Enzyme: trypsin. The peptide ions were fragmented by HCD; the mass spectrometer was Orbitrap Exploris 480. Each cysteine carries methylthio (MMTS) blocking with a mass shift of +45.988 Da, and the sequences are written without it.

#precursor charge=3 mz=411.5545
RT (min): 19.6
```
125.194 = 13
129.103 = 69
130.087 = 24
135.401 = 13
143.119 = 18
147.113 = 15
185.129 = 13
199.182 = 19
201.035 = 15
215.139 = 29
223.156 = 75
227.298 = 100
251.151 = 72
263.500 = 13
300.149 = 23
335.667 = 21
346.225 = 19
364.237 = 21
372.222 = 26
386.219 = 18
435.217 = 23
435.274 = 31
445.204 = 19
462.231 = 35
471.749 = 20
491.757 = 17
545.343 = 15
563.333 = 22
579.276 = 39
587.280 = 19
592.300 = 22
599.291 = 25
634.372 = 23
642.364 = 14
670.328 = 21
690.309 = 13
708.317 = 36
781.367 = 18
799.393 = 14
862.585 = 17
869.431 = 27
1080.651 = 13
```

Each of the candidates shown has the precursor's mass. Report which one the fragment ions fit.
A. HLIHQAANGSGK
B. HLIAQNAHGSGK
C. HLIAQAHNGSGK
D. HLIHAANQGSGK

Best fit: C

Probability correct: 99%
Peak assignments:
ion	m/z
a_2	223.156
b_2	251.151
y_1-H2O	129.103
y_5	462.231
b_4	435.274
y_9	869.431
y_6	599.291
y_1-NH3	130.087
y_6^2	300.149
y_9^2	435.217
b_6	634.372
b_5	563.333
y_7^2	335.667
y_7	670.328
b_3	364.237
b_9^2	471.749
b_3-H2O	346.225
y_5-NH3	445.204
b_7^2	386.219
y_8-NH3	781.367
y_10^2	491.757
y_1	147.113
int(IA)	185.129